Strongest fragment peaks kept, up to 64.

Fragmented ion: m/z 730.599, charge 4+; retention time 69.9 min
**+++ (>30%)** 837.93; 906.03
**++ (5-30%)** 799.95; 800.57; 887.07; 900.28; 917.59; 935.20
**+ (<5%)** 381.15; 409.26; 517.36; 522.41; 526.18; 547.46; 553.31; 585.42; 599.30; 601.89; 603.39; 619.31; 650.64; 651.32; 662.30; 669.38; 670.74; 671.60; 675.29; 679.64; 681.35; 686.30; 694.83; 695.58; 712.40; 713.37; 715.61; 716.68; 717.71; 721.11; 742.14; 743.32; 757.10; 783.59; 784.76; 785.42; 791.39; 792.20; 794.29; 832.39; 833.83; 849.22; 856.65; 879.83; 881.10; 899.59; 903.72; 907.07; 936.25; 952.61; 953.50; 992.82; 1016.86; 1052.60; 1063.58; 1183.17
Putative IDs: {"GFGFIERENGDDVFVHFSAIQSDGFK selected as M+1": 0.85}
Calculated monoisotopic mass: 2917.3671 Da; Cleavages seen: 5 of 25; Protein: Cold shock protein CspC (cspC, P39158); Residues: 14-39; Protein's organism: Bacillus subtilis; Order taken from the database: G1-I5, E6-D11, F14-A19, I20-K26
Annotation: 799.95 is y21 3+; 794.29 is y7; 849.22 is y15 2+; 742.14 is y13 2+; 791.39 is y14 2+

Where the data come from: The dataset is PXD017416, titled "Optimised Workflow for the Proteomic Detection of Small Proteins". Sample source (organism): Bacillus subtilis subsp. subtilis str. 168. Cells sonicated; optional small-protein enrichment on 8.5 nm pore styrene-divinylbenzene resin; TCEP/iodoacetamide; digestion with trypsin, Lys-C or Arg-C (RapiGest in main experiment); C18 tips; nanoLC C18 20 cm; top20 CID on Orbitrap Elite or top10 HCD on Q Exactive. Sample details: strain: 168 trp+; material: cells (intracellular proteins); extract: Lys-C digest; method: LTQ Orbitrap Elite, CID. Protein cleavage by trypsin. Precursor fragmentation: CID. Fragment masses are of low resolution, good to about 0.5 m/z.